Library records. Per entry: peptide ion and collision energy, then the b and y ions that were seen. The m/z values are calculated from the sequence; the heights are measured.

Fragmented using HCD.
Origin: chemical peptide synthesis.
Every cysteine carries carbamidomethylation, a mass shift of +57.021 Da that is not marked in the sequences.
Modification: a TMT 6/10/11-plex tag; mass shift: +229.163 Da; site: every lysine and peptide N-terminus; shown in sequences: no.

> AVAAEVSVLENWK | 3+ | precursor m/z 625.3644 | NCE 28
376.276 | 999 y1
459.766 | 100 y5 2+
542.350 | 112 b4
562.355 | 512 y2
671.393 | 487 b5
676.398 | 849 y3
770.461 | 312 b6
805.441 | 649 y4
857.493 | 387 b7
918.525 | 375 y5
956.561 | 262 b8
1069.646 | 100 b9
1198.688 | 62 b10

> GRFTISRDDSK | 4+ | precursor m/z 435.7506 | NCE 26
222.150 | 80 b2 2+
346.208 | 10 b4 2+
349.880 | 40 b7 3+
376.276 | 140 y1
388.223 | 150 b8 3+
402.750 | 40 b5 2+
426.565 | 999 b9 3+
446.266 | 30 b6 2+
455.576 | 40 b10 3+
463.308 | 420 y2
468.751 | 190 y6 2+
525.293 | 200 y7 2+
575.817 | 100 y8 2+
578.335 | 60 y3
639.344 | 20 b9 2+
649.351 | 90 y9 2+
693.362 | 30 y4

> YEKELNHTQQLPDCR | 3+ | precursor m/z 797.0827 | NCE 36
175.119 | 160 y1
335.150 | 999 y2
393.234 | 40 b1
440.271 | 20 b3 2+
450.177 | 20 y3
504.792 | 110 b4 2+
522.276 | 40 b2
547.229 | 170 y4
561.334 | 80 b5 2+
618.355 | 180 b6 2+
660.313 | 70 y5
686.885 | 160 b7 2+
737.409 | 120 b8 2+
755.857 | 60 y12 2+
801.438 | 140 b9 2+
865.467 | 200 b10 2+
916.431 | 110 y7
922.009 | 100 b11 2+
999.007 | 30 y14 2+
1008.577 | 60 b4
1017.478 | 170 y8
1028.049 | 120 b13 2+
1108.065 | 90 b14 2+
1154.537 | 50 y9
1235.704 | 80 b6
1268.580 | 40 y10
1381.664 | 30 y11

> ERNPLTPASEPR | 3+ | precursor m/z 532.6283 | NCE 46
175.119 | 450 y1
258.161 | 280 b2 2+
272.172 | 999 y2
315.182 | 170 b3 2+
328.672 | 20 y6 2+
359.213 | 80 b1
363.708 | 150 b4 2+
401.214 | 10 y3
420.250 | 90 b5 2+
470.774 | 110 b6 2+
488.246 | 60 y4
515.314 | 50 b2
519.301 | 50 b7 2+
554.819 | 70 b8 2+
559.283 | 110 y5
598.335 | 20 b9 2+
629.357 | 50 b3
656.336 | 270 y6
711.383 | 10 b11 2+
726.410 | 20 b4
757.384 | 60 y7
839.494 | 20 b5
870.468 | 10 y8
940.541 | 20 b6
967.521 | 60 y9

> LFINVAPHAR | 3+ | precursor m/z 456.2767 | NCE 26
175.119 | 30 y1
192.111 | 30 y3 2+
240.638 | 220 y4 2+
246.156 | 20 y2
276.156 | 70 y5 2+
325.690 | 10 y6 2+
343.254 | 40 b1
383.215 | 60 y3
480.268 | 999 y4
490.323 | 290 b2
551.305 | 260 y5
603.407 | 190 b3
650.373 | 70 y6
717.450 | 659 b4
764.416 | 40 y7
816.518 | 150 b5
887.555 | 50 b6

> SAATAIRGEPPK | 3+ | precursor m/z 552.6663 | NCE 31
285.694 | 190 y3 2+
317.202 | 50 b1
376.276 | 230 y1
388.239 | 30 b2
450.777 | 160 b7 2+
459.276 | 30 b3
473.328 | 140 y2
479.288 | 50 b8 2+
543.809 | 999 b9 2+
560.324 | 60 b4
570.381 | 649 y3
631.361 | 130 b5
634.880 | 40 y10 2+
670.398 | 70 y11 2+
699.424 | 30 y4
744.445 | 50 b6
756.445 | 80 y5